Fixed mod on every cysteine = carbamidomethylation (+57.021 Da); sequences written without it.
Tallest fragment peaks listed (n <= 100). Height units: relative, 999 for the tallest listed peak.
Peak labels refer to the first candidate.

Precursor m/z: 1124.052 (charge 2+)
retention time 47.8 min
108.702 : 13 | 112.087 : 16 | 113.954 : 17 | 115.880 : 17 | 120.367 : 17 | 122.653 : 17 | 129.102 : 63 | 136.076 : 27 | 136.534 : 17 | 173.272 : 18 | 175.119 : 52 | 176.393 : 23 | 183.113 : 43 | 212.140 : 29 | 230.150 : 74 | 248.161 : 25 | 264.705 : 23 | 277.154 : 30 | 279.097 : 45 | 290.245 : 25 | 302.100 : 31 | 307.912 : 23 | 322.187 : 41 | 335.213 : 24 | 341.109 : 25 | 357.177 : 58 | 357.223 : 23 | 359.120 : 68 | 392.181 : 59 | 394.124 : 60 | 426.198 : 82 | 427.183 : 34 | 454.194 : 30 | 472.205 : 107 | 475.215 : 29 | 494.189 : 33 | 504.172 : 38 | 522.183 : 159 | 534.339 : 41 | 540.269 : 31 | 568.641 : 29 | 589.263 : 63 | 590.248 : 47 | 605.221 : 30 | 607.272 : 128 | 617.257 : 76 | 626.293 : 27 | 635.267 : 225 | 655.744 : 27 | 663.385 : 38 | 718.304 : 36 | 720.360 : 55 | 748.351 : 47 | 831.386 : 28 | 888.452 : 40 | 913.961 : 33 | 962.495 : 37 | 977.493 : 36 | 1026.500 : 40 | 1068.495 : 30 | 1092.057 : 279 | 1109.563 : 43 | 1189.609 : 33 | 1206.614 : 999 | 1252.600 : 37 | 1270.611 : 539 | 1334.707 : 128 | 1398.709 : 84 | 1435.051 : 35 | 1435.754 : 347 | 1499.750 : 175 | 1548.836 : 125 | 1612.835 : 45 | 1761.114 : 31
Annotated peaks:
  175.119 y1
  322.187 y2
  534.339 y4
  663.385 y5
  1026.500 y8
  1270.611 y10
  1398.709 y11
  1499.750 y12
  1612.835 y13
  888.452 y14++
  357.177 b4
  472.205 b5
  635.267 b6
  748.351 b7
  977.493 b9
  962.495 y8-CH4SO
  1109.563 y9-CH4SO
  1206.614 y10-CH4SO
  1252.600 y10-H2O
  1334.707 y11-CH4SO
  1435.754 y12-CH4SO
  1548.836 y13-CH4SO
  454.194 b5-H2O
  617.257 b6-H2O
  831.386 b8-H2O
  607.272 a6
  720.360 a7
  1092.057 precursor-CH4SO++
  302.100 ADD internal
  359.120 GADD internal
  392.181 DYI internal
  394.124 DDY internal
  112.087 immonium R-NH3
  136.076 immonium Y
Best candidate: IGADDYITKPFSM[+15.9949]EELVFR - confident, 99%
Monoisotopic mass: 2246.0929 Da

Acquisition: The sample was obtained from Prevotella intermedia ATCC 25611 = DSM 20706. Recorded for this sample: strain: ATCC 25611. The peptides come from proteins digested with trypsin. The instrument was Orbitrap Fusion Lumos.